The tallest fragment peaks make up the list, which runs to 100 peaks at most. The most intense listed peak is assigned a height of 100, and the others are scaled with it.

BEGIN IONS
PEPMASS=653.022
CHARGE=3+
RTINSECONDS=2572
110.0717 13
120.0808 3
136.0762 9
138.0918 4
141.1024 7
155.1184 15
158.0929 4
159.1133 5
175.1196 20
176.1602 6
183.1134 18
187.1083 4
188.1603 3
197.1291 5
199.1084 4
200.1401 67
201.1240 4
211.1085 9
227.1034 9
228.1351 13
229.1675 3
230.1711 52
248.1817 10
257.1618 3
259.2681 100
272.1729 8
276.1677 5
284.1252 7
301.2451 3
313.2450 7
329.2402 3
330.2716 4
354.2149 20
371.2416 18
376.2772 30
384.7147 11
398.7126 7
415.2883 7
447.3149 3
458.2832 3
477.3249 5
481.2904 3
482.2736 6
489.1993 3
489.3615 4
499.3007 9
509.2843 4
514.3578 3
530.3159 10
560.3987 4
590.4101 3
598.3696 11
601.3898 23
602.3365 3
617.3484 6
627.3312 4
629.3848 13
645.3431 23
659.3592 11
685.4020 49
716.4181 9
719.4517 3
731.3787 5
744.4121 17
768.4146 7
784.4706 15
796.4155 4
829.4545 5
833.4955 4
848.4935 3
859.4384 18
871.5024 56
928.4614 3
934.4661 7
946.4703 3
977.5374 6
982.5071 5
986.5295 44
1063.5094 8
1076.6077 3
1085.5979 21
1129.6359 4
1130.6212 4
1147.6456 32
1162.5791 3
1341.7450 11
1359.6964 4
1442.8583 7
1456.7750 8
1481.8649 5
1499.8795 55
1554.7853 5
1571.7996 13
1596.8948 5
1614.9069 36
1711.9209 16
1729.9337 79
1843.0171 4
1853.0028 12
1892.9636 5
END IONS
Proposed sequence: NLDDGK[+229.1629]VDSVSVQPVR [99%]
Modifications: a TMT 6/10/11-plex tag on K6
Molecular formula: C80[13C]4H142N23[15N]O29
Cleavages seen: 14 of 15
Protein: ATP-dependent zinc metalloprotease FtsH (ftsH, P37476)
Location: 43-58
Stretches of unproven order: P14-V15
Interpreted peaks:
158.0929  y_1-NH3+
159.1133  int SV-CO
175.1196  y_1+
187.1083  int SV
197.1291  int PV
200.1401  a_2+
211.1085  b_2-NH3+
228.1351  b_2+
230.1711  intact tag
257.1618  y_2-NH3+
354.2149  y_3-NH3+
371.2416  y_3+
415.2883  int GK[+229.1629]
481.2904  y_4-H2O+
482.2736  y_4-NH3+
499.3007  y_4+
514.3578  int GK[+229.1629]V
530.3159  int DGK[+229.1629]
598.3696  y_5+
629.3848  int DGK[+229.1629]V
645.3431  int DDGK[+229.1629]
685.4020  y_6+
784.4706  y_7+
871.5024  y_8+
986.5295  y_9+
1085.5979  y_10+
1359.6964  b_11+
1442.8583  y_11+
1481.8649  y_12-H2O+
1499.8795  y_12+
1596.8948  y_13-H2O+
1614.9069  y_13+
1711.9209  y_14-H2O+
1729.9337  y_14+
1843.0171  y_15+

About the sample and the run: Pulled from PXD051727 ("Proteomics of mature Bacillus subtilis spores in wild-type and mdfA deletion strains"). Sampled organism(s): Bacillus subtilis PY79. Sample conditions: strain: PY79; material: mature spores; extract: high pH reversed-phase peptide fraction; fraction: 1. The peptides result from digestion with trypsin. For these measurements the instrument was Orbitrap Fusion.